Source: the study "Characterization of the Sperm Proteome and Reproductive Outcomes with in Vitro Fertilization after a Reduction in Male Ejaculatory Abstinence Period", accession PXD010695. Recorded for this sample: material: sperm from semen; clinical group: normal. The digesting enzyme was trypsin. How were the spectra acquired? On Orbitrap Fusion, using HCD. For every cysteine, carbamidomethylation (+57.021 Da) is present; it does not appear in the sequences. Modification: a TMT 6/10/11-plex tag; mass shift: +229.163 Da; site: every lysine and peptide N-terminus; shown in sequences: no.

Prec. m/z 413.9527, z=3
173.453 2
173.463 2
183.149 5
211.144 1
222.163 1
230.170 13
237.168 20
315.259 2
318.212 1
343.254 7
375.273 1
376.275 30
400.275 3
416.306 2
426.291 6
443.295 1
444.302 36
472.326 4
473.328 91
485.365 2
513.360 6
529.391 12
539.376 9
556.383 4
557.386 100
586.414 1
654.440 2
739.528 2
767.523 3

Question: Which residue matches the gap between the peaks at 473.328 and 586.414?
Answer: The spacing comes out at 113.086. That corresponds to leucine or isoleucine (L/I), residue mass 113.084.

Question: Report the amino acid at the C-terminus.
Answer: It is lysine (K).

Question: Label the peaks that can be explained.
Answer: 376.275 (y1), 473.328 (y2), 237.168 (y2^2+), 586.414 (y3), 343.254 (b1), 444.302 (b2), 557.386 (b3), 654.440 (b4), 767.523 (b5), 426.291 (b2-H2O), 539.376 (b3-H2O), 315.259 (a1), 416.306 (a2), 529.391 (a3), 739.528 (a5), 183.149 (int(LP-CO)), 211.144 (int(LP)), 230.170 (tag ion)

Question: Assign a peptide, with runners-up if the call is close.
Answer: LTLPLPK
Chance of being right: 95%

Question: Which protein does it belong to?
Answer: Coiled-coil domain-containing protein 136 (CCDC136, Q96JN2), residues 588 to 594; the same sequence is also encoded elsewhere (other genes: 1).

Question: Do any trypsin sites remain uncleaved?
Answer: No site was missed.

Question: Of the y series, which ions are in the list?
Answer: y1, y2 and y3.